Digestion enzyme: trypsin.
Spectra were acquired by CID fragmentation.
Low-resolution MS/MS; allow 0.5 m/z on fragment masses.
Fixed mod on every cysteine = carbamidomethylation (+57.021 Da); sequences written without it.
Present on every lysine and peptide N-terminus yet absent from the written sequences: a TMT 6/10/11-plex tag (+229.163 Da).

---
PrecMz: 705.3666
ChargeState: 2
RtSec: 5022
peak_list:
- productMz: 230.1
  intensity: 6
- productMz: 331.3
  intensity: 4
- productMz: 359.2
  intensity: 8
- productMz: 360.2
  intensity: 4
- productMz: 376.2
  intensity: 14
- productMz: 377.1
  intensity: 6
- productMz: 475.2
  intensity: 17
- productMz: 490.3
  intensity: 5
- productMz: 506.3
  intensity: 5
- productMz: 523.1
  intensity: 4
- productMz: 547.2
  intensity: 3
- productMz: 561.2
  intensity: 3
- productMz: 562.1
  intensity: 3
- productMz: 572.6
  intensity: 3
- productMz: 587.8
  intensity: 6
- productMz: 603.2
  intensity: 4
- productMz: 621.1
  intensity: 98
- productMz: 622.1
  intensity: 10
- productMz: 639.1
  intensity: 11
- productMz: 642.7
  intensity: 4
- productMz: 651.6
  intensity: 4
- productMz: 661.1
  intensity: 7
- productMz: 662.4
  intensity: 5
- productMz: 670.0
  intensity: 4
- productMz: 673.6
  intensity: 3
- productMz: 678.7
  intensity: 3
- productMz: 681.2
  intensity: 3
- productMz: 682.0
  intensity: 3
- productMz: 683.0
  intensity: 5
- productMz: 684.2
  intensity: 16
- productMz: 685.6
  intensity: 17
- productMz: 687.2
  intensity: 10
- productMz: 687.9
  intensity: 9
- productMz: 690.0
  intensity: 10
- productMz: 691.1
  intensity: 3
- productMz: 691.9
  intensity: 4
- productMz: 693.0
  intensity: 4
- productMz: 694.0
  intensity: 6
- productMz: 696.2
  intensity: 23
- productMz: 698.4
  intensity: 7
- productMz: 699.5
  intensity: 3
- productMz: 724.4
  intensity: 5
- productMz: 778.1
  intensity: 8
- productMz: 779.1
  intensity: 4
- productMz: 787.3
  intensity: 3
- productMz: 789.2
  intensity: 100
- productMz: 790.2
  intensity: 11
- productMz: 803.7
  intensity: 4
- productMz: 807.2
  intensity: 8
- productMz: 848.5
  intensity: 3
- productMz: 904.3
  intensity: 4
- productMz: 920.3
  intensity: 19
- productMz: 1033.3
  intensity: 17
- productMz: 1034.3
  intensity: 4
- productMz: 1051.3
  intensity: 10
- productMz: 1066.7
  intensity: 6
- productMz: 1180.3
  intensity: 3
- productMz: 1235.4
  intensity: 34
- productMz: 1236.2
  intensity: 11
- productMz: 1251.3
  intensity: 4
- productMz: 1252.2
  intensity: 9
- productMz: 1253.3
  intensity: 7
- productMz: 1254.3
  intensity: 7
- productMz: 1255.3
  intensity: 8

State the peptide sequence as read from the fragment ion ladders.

Precursor m/z = 705.3666, charge = 2+, neutral mass = 1408.719 Da.

y ladder, read from the C-terminal end, beginning with water plus a proton (19.018):
y 789.2: +770.2 = an open gap
y 904.3: +115.1 = D
y 1051.3: +147.0 = F
Step from the last y ion to MH+: 358.4 = E with the terminal +229.16

b ladder from the N-terminus, baseline proton = 1.007:
b1 359.2: +358.2 = E with the terminal +229.16
b3 621.1: +261.9 = maybe D + F, or D + M(+15.99), or M + M, or V + Y; order not shown
b4 807.2: +186.1 = W
b5 920.3: +113.1 = L/I
b 1235.4: +315.1 = maybe E + W; order not shown
Last b ion to MH+ minus water: 156.3 = R

That gives EFDWL[gap 315.1]R; these steps do not settle the rest. Read L as L or I.

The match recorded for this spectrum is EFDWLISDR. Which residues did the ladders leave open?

ISD accounts for the 315.1 gap (calc. 315.143).
Total: 1408.719 Da calculated, 1408.719 Da from the precursor.

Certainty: high
Peak assignments: 789.2 y6; 621.1 b3; 1235.4 b8; 696.2 parent-H2O++; 920.3 b5; 1033.3 b6 or y8-H2O; 790.2 y6 M+1; 1236.2 b8 M+1; 1051.3 y8; 622.1 b3 M+1; 807.2 b4; 359.2 b1; 904.3 y7